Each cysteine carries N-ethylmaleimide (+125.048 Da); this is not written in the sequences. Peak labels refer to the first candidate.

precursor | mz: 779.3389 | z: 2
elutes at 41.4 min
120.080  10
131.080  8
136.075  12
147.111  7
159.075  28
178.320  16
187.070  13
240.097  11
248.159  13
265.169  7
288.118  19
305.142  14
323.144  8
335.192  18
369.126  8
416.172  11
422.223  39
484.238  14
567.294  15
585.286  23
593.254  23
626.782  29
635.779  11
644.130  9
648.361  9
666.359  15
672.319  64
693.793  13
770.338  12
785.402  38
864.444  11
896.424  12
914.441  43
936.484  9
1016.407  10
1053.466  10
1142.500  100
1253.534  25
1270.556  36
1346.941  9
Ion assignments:
147.111 → y1
248.159 → y2
335.192 → y3
422.223 → y4
585.286 → y5
672.319 → y6
785.402 → y7
914.441 → y8
1142.500 → y9
1270.556 → y10
635.779 → y10^2
159.075 → b2
288.118 → b3
416.172 → b4
896.424 → y8-H2O
1253.534 → y10-NH3
626.782 → y10-H2O^2
131.080 → a2
770.338 → precursor-H2O^2
187.070 → GE internal
136.075 → imm. Y
Match: TGEQCELSYSSTK
ID confidence: near certain
PTMs: only the fixed ones
Chemical formula: C64H100N16O27S
Explained intensity: 72%
Cleavages seen: 11 of 12
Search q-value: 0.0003

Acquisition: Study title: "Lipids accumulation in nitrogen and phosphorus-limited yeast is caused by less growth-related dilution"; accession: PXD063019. Organisms in this study: Yarrowia lipolytica and Rhodotorula toruloides. Experimental condition: strain: IFO0880; material: cells; method: label-free data-dependent acquisition, Orbitrap Fusion Lumos. Proteins were proteolysed with trypsin. Frag. method: HCD.